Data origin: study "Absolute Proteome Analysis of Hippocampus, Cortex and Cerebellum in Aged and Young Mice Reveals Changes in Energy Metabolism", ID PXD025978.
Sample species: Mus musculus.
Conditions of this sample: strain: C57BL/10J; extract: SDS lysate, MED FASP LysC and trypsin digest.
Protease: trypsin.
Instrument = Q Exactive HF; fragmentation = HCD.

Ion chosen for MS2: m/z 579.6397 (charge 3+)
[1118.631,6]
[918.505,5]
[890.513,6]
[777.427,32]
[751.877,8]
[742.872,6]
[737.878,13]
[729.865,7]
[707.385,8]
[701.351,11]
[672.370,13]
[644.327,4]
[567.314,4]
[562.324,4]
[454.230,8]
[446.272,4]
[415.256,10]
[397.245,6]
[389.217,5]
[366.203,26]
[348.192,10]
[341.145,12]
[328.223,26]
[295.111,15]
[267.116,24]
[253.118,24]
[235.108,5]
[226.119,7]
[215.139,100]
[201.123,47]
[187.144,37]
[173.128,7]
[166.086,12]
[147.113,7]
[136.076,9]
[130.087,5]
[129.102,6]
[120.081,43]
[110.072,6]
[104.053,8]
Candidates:
1. MYVPQDLLPVYRDK, 90%
PTMs: none | Elemental formula: C80H125N19O22S | Theoretical neutral mass: 1735.8967 Da | Mass error: +0.3 ppm | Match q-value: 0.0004 | Protein match: Pyridoxal kinase (Pdxk, Q8K183) | Location: 126-139 | Taxon: Mus musculus | Precursor neutral mass: 1735.897 Da | Cleavage: one end was not made by the enzyme | Order not shown by the fragments: M1-Y2, P4-Q5, D6-L7, P9-D13
Peak labels: 104.053 immonium M, 129.102 y1-18, 130.087 y1-17, 136.076 immonium Y, 147.113 y1, 267.116 a2, 295.111 b2, 341.145 int. PQD, 389.217 y6^2, 454.230 int. PQDL, 567.314 int. PQDLL, 672.370 y11^2, 777.427 y6, 890.513 y7, 1118.631 y9